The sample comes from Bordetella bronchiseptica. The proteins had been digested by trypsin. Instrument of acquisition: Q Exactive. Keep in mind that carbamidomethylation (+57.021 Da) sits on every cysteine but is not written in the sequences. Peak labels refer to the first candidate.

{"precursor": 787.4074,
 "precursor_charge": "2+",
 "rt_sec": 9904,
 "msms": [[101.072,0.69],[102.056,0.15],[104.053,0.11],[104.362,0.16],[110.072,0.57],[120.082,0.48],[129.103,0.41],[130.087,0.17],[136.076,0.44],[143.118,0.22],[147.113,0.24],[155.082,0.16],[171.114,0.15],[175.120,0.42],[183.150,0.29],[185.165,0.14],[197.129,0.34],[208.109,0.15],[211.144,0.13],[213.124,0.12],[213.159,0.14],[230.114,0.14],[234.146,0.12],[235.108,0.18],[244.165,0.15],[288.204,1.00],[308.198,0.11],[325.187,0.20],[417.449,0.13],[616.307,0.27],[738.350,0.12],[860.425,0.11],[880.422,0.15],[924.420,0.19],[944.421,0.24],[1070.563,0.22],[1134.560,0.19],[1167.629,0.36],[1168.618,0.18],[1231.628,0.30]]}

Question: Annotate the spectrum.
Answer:
y2 288.20
imm. Q 101.07
y1 175.12
y10-CH4SO 1167.63
b2-H2O 197.13
y10 1231.63
y10++ 616.31
y9-CH4SO 1070.56
b3-H2O 325.19
y7 924.42
y9 1134.56
y6 738.35
y7-CH4SO 860.43
imm. M 104.05
int(PPI) 308.20

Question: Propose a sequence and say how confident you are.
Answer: ITQPPIWM(ox)STDLR
Reliability: 99%